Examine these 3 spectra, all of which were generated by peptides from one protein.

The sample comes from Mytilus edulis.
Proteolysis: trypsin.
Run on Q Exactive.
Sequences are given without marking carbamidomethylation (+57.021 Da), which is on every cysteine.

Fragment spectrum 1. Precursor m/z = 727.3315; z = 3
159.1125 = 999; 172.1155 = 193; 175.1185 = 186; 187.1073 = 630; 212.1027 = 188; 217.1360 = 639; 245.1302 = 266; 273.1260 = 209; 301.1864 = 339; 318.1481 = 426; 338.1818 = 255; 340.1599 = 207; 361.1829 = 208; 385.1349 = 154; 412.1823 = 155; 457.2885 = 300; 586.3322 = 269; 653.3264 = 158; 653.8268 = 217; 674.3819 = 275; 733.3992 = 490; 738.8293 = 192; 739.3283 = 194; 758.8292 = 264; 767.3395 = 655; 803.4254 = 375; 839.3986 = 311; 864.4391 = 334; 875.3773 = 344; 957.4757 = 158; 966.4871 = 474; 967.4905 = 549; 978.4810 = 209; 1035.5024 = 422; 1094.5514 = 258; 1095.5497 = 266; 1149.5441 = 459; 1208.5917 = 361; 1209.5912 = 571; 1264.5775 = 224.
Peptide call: SVMITDGPDDNGNMFERPGK
Chance of being right: 0.99
Fragment ions: 159.1125 = a2, 767.3395 = y14(2+), 217.1360 = internal MI-CO, 187.1073 = b2, 733.3992 = y6, 1149.5441 = y10, 318.1481 = b3, 1035.5024 = y9, 875.3773 = y16(2+), 301.1864 = y3, 864.4391 = y7, 457.2885 = y4, 586.3322 = y5, 245.1302 = internal MI, 758.8292 = y14-NH3(2+), 1264.5775 = y11, 978.4810 = y8, 739.3283 = y13(2+) M+1, 738.8293 = y13(2+), 385.1349 = internal DGPD

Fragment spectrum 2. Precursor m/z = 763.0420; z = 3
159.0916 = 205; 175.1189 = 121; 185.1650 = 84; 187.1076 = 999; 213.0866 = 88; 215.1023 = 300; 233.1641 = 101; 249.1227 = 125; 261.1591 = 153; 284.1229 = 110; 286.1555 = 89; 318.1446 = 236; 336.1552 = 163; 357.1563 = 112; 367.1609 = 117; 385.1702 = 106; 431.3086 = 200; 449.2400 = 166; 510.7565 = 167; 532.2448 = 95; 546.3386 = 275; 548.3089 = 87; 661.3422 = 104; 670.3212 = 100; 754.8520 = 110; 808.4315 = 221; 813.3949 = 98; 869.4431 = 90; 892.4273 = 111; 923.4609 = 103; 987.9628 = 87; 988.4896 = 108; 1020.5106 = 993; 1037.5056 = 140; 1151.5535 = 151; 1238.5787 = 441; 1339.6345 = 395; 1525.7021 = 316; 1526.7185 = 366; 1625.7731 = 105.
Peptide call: DVSTFLVWTSMPDFDDRKK
Chance of being right: 0.99
Fragment ions: 187.1076 = a2, 1020.5106 = y8, 1238.5787 = y10, 1339.6345 = y11, 1526.7185 = y12 M+1, 1525.7021 = y12, 215.1023 = b2, 546.3386 = y4, 318.1446 = internal STF-H2O, 808.4315 = y6, 159.0916 = imm(W), 431.3086 = y3, 510.7565 = y8(2+), 449.2400 = internal STFL, 336.1552 = internal STF, 261.1591 = internal FL, 1151.5535 = y9, 249.1227 = internal TF, 284.1229 = b3-H2O, 754.8520 = y12-NH3(2+), 385.1702 = b4-H2O, 923.4609 = y7, 233.1641 = internal FL-CO, 670.3212 = y11(2+), 532.2448 = b5-H2O, 869.4431 = y14(2+), 286.1555 = internal VW, 213.0866 = internal PD

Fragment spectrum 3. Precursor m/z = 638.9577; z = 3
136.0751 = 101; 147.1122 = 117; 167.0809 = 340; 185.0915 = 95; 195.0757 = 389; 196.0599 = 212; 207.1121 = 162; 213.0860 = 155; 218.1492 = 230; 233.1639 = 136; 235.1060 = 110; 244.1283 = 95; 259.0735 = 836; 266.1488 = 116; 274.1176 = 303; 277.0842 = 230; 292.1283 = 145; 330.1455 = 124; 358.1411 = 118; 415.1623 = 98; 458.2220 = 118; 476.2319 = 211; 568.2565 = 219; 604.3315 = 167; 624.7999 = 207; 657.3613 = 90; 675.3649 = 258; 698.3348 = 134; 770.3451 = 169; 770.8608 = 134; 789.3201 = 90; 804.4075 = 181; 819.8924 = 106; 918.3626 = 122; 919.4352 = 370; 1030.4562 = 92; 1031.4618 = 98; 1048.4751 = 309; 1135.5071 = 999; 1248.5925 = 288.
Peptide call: EM(+15.99)VGSFLSEDEAKEEAK
Chance of being right: 0.99
Fragment ions: 1135.5071 = y10, 259.0735 = b2-H2O, 919.4352 = y8, 1048.4751 = y9, 274.1176 = internal GSF-H2O, 1248.5925 = y11, 675.3649 = y6, 218.1492 = y2, 277.0842 = b2, 568.2565 = y10(2+), 476.2319 = y4, 624.7999 = y11(2+), 804.4075 = y7, 604.3315 = y5, 207.1121 = internal SF-CO, 213.0860 = b2-CH4SO, 292.1283 = internal GSF, 698.3348 = y12(2+), 358.1411 = b3-H2O, 458.2220 = y4-H2O, 147.1122 = y1, 235.1060 = internal SF, 819.8924 = y15(2+), 1031.4618 = y9-H2O M+1, 415.1623 = b4-H2O, 244.1283 = internal VGS, 1030.4562 = y9-H2O

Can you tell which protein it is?
CYC1 (MEDL_29731, A0A8S3S9P6).

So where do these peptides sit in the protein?
EMVGSFLSEDEAKEEAK (114-130), SVMITDGPDDNGNMFERPGK (131-150), DVSTFLVWTSMPDFDDRKK (249-267).

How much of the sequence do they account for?
The protein has 305 residues and they cover 56 of them (18%).